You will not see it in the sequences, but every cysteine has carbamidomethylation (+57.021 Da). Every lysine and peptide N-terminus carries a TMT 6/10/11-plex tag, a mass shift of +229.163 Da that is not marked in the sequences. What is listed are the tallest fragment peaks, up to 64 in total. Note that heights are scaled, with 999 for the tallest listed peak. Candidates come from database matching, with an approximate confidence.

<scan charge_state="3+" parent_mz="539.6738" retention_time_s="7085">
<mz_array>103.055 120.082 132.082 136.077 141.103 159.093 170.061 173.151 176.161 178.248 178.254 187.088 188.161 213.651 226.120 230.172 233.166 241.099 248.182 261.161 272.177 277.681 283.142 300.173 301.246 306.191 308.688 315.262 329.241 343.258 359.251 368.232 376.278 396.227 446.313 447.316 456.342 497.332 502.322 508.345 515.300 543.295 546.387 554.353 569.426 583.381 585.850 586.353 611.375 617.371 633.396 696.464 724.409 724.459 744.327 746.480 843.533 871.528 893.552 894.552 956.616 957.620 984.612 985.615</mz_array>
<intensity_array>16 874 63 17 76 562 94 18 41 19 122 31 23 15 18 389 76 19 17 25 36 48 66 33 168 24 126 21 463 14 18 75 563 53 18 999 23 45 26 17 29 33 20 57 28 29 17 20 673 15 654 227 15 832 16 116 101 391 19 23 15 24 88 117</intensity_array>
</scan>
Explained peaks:
y1+: 376.278
y2+: 447.316
y3+: 633.396
y4+: 746.480
y5+: 893.552
b1+: 329.241
b3+: 497.332
b4+: 554.353
b5+: 611.375
b6+: 724.459
b7+: 871.528
b8+: 984.612
y1-NH3+: 359.251
y3-NH3++: 308.688
a1+: 301.246
a5+: 583.381
a6+: 696.464
a7+: 843.533
a8+: 956.616
internal PAG: 226.120
internal LF-CO: 233.166
internal LF: 261.161
internal LW-CO: 272.177
internal PAGG: 283.142
internal LW: 300.173
internal PAGGL: 396.227
internal PAGGLF: 543.295
F immonium: 120.082
W immonium: 159.093
cleaved tag: 230.172
Rank 1: VPAGGLFLWAK
Match probability: 99%
Formula: C74[13C]8H127N15[15N]2O16
Matched intensity: 87%
Bond coverage: 9 of 10
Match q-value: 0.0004
Precursor neutral mass: 1616.000 Da
Order taken from the database: P2-A3

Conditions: Biological source: Desulfitobacterium hafniense DCB-2. Sample details: strain: DCB-2; material: cells; extract: OFF-Gel peptide fraction; fraction: 12. Peptides were generated by digestion with trypsin. Instrument = Orbitrap Fusion Lumos; fragmentation = HCD.